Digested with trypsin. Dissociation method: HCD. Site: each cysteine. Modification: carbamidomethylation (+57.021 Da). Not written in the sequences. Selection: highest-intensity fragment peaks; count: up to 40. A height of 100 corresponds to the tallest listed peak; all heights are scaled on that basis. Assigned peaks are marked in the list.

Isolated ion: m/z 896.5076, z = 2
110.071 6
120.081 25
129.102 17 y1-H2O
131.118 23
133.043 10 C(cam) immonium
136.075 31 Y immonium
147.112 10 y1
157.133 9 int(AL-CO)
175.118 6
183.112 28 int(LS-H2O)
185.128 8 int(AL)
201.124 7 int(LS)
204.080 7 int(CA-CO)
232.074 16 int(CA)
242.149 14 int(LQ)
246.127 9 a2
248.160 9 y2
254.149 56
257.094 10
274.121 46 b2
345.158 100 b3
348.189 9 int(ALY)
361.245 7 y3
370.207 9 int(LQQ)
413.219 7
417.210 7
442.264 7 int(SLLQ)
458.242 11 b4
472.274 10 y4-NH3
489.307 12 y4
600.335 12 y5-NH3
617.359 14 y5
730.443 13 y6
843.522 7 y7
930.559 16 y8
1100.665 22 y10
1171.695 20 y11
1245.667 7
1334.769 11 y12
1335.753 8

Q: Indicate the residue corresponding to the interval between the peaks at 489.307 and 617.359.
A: The match is glutamine (Q): gap 128.052, residue mass 128.059.

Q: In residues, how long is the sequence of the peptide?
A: It contains 16 residues.

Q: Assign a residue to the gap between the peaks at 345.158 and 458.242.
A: Spacing 113.084 -> leucine or isoleucine (L/I), residue mass 113.084.

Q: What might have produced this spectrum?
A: LCALYAGLSLLQQLTK
Match probability: 0.99
Not ruled out: none found